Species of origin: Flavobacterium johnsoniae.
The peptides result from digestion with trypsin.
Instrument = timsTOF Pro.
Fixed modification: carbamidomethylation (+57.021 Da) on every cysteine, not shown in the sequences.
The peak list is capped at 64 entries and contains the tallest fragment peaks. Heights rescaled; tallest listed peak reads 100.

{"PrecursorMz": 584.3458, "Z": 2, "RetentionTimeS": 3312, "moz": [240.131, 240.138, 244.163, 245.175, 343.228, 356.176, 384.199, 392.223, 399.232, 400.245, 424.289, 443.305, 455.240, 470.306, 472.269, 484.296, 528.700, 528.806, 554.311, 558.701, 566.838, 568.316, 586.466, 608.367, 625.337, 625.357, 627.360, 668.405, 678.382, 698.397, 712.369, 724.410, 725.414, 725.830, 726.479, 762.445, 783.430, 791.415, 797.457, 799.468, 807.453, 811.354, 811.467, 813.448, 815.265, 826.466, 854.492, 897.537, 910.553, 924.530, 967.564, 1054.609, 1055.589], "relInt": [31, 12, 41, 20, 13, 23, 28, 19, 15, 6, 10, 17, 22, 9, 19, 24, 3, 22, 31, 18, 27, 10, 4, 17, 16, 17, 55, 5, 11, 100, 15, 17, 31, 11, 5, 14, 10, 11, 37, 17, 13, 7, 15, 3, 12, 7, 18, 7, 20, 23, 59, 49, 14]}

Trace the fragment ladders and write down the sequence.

Neutral mass 1166.677 Da (precursor m/z 584.3458, 2+).

y series, reading in from the C-terminus, initial value water plus a proton (19.018):
y2 244.163: +225.145 = perhaps K + P (order unknown)
y3 343.228: +99.065 = V
y5 627.360: +284.132 = perhaps F + H (order unknown)
y6 698.397: +71.037 = A
y7 797.457: +99.060 = V
y8 910.553: +113.096 = L/I
y9 967.564: +57.011 = G
y10 1054.609: +87.045 = S
From the last y ion to the whole peptide (MH+): 113.08 = L/I

b series, N-terminal end first, starting from the mass of a proton (1.007):
b(n) 470.306: +469.299 = an open gap
b(n) 924.530: +454.224 = an open gap
Delta (MH+ - H2O - last b): 225.14 = perhaps K + P (order unknown)

These steps get as far as LSGLVA<gap 284.132>V<gap 225.145>, leaving the gaps open. Mass does not tell L from I, so L stands for either.

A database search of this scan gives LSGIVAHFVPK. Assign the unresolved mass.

The gap of 284.132 is HF, calculated 284.127.
The gap of 225.145 is PK, calculated 225.148.
Calculated mass 1166.681 Da; observed 1166.677 Da.

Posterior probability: 99%
Explained peaks:
ion	m/z
b3-H2O	240.13
y2	244.16
y3	343.23
y7++	399.23
internal VAHF	455.24
b5	470.31
y9++	484.30
y5	627.36
b7	678.38
y6	698.40
y7	797.46
b8-H2O	807.45
y8	910.55
b9	924.53
y9	967.56
y10	1054.61